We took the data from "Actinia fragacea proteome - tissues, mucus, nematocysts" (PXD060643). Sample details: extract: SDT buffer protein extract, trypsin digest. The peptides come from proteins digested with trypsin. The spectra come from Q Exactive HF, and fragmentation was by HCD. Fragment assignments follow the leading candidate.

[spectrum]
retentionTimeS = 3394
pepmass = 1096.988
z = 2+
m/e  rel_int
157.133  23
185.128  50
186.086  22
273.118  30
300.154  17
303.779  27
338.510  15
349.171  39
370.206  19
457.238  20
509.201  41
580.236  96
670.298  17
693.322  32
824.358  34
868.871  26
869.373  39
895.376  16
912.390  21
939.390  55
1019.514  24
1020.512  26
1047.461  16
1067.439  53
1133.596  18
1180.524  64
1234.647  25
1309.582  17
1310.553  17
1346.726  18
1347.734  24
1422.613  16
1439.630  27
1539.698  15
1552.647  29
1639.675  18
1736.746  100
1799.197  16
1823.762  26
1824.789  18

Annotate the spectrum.
349.171 = y3 +SDK; 509.201 = y4 +C[Carbamidomethyl]; 580.236 = y5 +A; 693.322 = y6 +I; 824.358 = y7 +M; 939.390 = y8 +D; 1067.439 = y9 +Q; 1180.524 = y10 +I; 1309.582 = y11 +E; 1552.647 = y13 +DQ; 1639.675 = y14 +S; 1736.746 = y15 +P; 868.871 = y15++; 1823.762 = y16 +S; 912.390 = y16++; 185.128 = b2 +AL; 370.206 = b4 +GQ; 457.238 = b5 +S; 157.133 = a2; 186.086 = internal-GQ; 273.118 = internal-GQS; 670.298 = internal-PSDQEI; 869.373 = y15++ 13C

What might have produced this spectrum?
ALGQSPSDQEIQDMIAC[Carbamidomethyl]SDK - almost certain